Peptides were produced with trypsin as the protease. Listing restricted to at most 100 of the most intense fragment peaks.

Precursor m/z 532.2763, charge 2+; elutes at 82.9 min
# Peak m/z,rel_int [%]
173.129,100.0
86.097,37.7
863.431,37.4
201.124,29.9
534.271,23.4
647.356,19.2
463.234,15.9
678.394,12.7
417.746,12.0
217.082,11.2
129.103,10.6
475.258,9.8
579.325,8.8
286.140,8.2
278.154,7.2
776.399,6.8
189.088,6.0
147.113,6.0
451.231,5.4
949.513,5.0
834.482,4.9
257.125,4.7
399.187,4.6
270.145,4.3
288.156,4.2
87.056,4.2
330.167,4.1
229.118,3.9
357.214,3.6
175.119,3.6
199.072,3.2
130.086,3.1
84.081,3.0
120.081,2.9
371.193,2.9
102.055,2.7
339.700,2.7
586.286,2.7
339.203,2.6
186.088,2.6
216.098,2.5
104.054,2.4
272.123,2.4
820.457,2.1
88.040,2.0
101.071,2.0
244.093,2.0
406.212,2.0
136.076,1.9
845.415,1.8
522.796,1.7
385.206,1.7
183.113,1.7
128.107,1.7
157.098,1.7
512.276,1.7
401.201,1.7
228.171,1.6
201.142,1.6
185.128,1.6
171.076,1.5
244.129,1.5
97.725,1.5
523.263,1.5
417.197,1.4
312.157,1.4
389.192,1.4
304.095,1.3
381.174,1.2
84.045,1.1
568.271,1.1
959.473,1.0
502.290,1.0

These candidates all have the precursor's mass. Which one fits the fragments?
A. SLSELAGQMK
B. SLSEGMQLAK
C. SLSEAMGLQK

Option A: SLSELAGQMK. Ion types: b and y; matched: 11 for A, 7 for B and 7 for C.

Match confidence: 99%
Matched peaks: 173.129: a_2 | 86.097: immonium L/I | 863.431: y_8 | 201.124: b_2 | 534.271: y_5 | 647.356: y_6 | 463.234: y_4 | 217.082: int. SE | 129.103: y_1-H2O | 278.154: y_2 | 776.399: y_7 | 189.088: int. SE-CO | 147.113: y_1 | 257.125: int. AGQ | 399.187: b_4-H2O | 270.145: b_3-H2O | 288.156: b_3 | 330.167: int. LSE | 199.072: int. SE-H2O | 130.086: y_1-NH3 | 84.081: immonium K-NH3 | 371.193: int. ELAG | 102.055: immonium E | 186.088: int. GQ | 104.054: immonium M | 101.071: immonium Q | 406.212: y_3 | 845.415: y_8-H2O | 183.113: b_2-H2O | 512.276: b_5-H2O | 401.201: int. SELA | 185.128: int. LA | 417.197: b_4 | 312.157: int. LSE-H2O | 84.045: immonium E-H2O